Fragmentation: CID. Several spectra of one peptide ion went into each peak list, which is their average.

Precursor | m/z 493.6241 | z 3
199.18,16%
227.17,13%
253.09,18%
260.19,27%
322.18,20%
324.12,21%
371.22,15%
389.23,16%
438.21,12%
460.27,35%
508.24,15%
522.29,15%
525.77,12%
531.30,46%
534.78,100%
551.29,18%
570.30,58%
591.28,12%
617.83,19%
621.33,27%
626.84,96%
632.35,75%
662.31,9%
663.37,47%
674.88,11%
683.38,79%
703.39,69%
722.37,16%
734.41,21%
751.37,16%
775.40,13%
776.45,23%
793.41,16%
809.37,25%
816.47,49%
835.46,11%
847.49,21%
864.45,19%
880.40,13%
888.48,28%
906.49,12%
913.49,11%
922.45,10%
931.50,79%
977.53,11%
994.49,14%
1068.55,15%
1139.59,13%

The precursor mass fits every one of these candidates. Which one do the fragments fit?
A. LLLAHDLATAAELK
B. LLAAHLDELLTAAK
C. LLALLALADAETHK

Answer: A

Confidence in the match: secure, 99%
Fragment ions: 199.18 a2, 227.17 b2, 253.09 int. HD, 260.19 y2, 322.18 int. LAH, 324.12 int. AHD, 371.22 y3-H2O, 389.23 y3, 460.27 y4, 525.77 y10-H2O++, 531.30 y5, 534.78 y10++, 570.30 y11++, 617.83 y12-H2O++, 626.84 y12++, 632.35 y6, 663.37 b6, 683.38 y13++, 703.39 y7, 776.45 b7, 816.47 y8, 847.49 b8, 913.49 y9-H2O, 931.50 y9, 1068.55 y10, 1139.59 y11